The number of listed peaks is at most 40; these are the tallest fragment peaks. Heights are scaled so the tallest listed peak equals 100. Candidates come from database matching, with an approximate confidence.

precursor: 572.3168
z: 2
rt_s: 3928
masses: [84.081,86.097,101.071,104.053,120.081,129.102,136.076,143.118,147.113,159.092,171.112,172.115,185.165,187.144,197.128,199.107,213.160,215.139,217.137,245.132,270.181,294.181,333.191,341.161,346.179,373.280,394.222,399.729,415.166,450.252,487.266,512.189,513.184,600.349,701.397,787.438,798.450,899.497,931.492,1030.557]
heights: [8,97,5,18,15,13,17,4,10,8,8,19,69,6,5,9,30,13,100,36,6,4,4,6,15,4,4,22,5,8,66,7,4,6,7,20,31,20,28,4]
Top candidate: MITPTIPGWK [high]
PTMs: none; Formula: C54H86N12O13S; Precursor mass error: +2.8 ppm; Bond coverage: 7 of 9; Precursor neutral mass: 1142.619 Da; Termini: one end was not made by the enzyme; Stretches of unproven order: M1-I2, P7-G8
Assigned peaks: 147.113 = y1; 333.191 = y2; 487.266 = y4; 600.349 = y5; 701.397 = y6; 798.450 = y7; 399.729 = y7²⁺; 899.497 = y8; 450.252 = y8²⁺; 245.132 = b2; 346.179 = b3; 129.102 = y1-H2O; 217.137 = a2; 171.112 = int TP-CO; 187.144 = int IT-CO; 197.128 = int IT-H2O; 199.107 = int TP; 215.139 = int IT; 341.161 = int PGW; 84.081 = Imm-K-NH3; 86.097 = Imm-L/I; 104.053 = Imm-M; 159.092 = Imm-W

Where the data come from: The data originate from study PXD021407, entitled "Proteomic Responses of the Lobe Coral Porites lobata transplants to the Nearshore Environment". The sample material stems from Porites lobata. Experimental condition: material: coral fragment; extract: host S9 post-mitochondrial protein fraction, tryptic digest. enzyme=trypsin. The measurements used Q Exactive as the mass spectrometer and HCD for fragmentation.